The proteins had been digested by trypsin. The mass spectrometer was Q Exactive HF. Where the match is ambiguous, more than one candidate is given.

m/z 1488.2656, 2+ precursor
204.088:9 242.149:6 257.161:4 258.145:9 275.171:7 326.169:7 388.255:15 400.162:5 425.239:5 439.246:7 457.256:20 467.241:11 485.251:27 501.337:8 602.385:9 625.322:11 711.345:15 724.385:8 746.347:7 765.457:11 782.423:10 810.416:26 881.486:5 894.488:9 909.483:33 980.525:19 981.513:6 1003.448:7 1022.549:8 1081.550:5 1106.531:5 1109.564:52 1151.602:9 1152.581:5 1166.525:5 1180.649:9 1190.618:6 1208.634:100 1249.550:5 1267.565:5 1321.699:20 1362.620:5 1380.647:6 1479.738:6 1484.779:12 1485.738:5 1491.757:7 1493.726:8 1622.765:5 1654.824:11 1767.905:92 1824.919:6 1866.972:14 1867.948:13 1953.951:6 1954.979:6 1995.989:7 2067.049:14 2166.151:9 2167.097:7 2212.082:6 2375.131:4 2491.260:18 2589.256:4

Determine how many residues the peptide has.
25 residues long.

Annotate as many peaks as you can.
242.149  internal LQ
257.161  y2-H2O+
258.145  y2-NH3+
275.171  y2+
326.169  internal PEV
388.255  y3+
425.239  internal PEVV
457.256  a4+
467.241  b4-H2O+
485.251  b4+
501.337  y4+
602.385  y5+
625.322  internal PEVVAE
711.345  b6+
746.347  internal PWYGIE
765.457  y6+
782.423  a7+
810.416  b7+
881.486  a8+
894.488  y7+
909.483  b8+
980.525  b9+
1022.549  y8+
1109.564  b10+
1151.602  y9+
1190.618  b11-H2O+
1208.634  b11+
1321.699  y11+
1479.738  parent-NH3++
1484.779  y12+
1491.757  b13+
1654.824  b14+
1767.905  y14+
1824.919  b16+
1866.972  y15+
1953.951  b17+
1995.989  y16+
2067.049  y17+
2166.151  y18+
2491.260  y21+

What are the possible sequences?
IFSHPEVVAEVPWYGIEQEYTLLQK
Match confidence: 99%

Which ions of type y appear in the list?
y2, y3, y4, y5, y6, y7, y8, y9, y11, y12, y14, y15, y16, y17, y18 and y21.

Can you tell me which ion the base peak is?
At m/z 1208.634: b11+, corresponding to the first 11 residues (IFSHPEVVAEV), charge 1+.